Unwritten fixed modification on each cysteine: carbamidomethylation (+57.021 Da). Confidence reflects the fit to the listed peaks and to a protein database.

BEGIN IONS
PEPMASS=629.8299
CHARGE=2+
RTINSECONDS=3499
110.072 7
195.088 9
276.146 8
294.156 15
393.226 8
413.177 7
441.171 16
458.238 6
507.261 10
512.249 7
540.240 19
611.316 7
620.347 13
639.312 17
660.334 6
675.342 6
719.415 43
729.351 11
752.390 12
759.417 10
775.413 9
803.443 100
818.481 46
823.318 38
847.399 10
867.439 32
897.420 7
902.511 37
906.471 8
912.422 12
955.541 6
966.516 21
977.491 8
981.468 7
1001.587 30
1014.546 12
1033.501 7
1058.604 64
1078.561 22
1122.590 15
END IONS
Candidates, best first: {"SDTHVVLCSLK": "99%"}
Modifications: only the fixed ones; Theoretical neutral mass: 1257.6387 Da; Explained intensity: 30%; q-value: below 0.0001; Protein: Proteasome subunit alpha type 1, putative (BN1205_028775, A0A125YIQ4); Taxon: Toxoplasma gondii; Precursor neutral mass: 1257.645 Da; Order not shown by the fragments: S1-T3, S9-K11
Labelled peaks: {"Imm-H": 110.072, "a4": 413.177, "b4": 441.171, "y4": 507.261, "a5": 512.249, "b5": 540.240, "a6": 611.316, "y5": 620.347, "b6": 639.312, "y6": 719.415, "b7": 752.390, "y7": 818.481, "b8": 912.422, "y8": 955.541}

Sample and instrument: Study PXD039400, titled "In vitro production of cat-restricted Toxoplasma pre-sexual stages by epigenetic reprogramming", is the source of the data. Organisms in this study: Homo sapiens and Toxoplasma gondii RH. For digestion, trypsin was used. Instrument | Q Exactive HF.